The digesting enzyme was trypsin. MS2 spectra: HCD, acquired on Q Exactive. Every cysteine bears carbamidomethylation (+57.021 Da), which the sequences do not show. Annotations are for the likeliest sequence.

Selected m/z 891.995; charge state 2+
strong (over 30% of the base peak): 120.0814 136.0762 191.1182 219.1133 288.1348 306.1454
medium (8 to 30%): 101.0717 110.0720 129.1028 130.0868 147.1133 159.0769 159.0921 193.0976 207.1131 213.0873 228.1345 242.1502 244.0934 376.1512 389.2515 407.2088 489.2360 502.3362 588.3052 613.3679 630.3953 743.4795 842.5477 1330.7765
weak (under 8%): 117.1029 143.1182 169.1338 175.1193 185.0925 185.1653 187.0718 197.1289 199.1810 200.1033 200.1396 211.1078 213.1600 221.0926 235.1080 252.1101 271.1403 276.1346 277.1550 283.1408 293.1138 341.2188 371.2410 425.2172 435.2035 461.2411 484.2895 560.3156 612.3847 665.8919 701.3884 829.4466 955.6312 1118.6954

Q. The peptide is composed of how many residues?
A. The peptide has 14 residues.

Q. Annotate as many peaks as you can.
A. y1+ (147.1133) | y2+ (389.2515) | y3+ (502.3362) | y4+ (630.3953) | y5+ (743.4795) | y6+ (842.5477) | y7+ (955.6312) | y8+ (1118.6954) | y10+ (1330.7765) | y10++ (665.8919) | b2+ (219.1133) | b3+ (306.1454) | y1-H2O+ (129.1028) | y1-NH3+ (130.0868) | y2-H2O+ (371.2410) | y4-H2O+ (612.3847) | y4-NH3+ (613.3679) | b3-H2O+ (288.1348) | b4-H2O+ (435.2035) | a2+ (191.1182) | int AS (159.0769) | int PD-CO (185.0925) | int LV-CO (185.1653) | int SF-CO (207.1131) | int PD (213.0873) | int LV (213.1600) | int SF (235.1080) | int IQ (242.1502) | int YL (277.1550) | int VIQ (341.2188) | int PDY (376.1512) | int QIK(gg) (484.2895) | int PDYL (489.2360) | int PDYLV (588.3052) | int PDYLVI (701.3884) | immonium Q (101.0717) | immonium F (120.0814) | immonium Y (136.0762)

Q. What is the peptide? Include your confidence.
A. FASFPDYLVIQIK(gg)K (0.99)

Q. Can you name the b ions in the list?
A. b2 and b3.

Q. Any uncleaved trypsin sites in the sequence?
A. It has none.